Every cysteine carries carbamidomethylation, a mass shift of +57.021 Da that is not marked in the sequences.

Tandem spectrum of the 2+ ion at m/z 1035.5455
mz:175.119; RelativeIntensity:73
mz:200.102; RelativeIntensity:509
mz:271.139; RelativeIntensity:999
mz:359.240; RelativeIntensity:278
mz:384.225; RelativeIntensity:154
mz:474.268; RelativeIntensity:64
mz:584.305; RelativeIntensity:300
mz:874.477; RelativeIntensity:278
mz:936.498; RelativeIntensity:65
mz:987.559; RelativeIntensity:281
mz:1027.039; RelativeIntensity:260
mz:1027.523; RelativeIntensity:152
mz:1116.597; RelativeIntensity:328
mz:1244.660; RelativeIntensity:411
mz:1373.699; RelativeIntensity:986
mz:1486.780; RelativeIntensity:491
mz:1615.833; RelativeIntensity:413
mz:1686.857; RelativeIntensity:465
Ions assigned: 175.119: y_1 +R, 359.240: y_3 +AL, 474.268: y_4 +D, 874.477: y_8, 987.559: y_9 +L, 1116.597: y_10 +E, 1244.660: y_11 +Q, 1373.699: y_12 +E, 1486.780: y_13 +I, 1615.833: y_14 +E, 1686.857: y_15 +A, 200.102: b_2 +AQ, 271.139: b_3 +A, 384.225: b_4 +L, 584.305: b_6 +AE, 1027.039: p-NH3 2+
Top hit: AQALAEIEQELNSAKDALR [almost certain, 99%]
PTMs: none; Calculated mass: 2069.0753 Da; Intensity explained: 97%; Bonds covered: 13 of 18; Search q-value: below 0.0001; Source protein: ATP synthase subunit b (atpF, Q88BX0); Protein positions: 103-121; Taxon: Pseudomonas putida; Observed mass: 2069.076 Da

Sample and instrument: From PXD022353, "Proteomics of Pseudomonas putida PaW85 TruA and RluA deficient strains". The sample was obtained from Pseudomonas putida KT2440. Protein cleavage by trypsin. These spectra were measured on LTQ Orbitrap XL.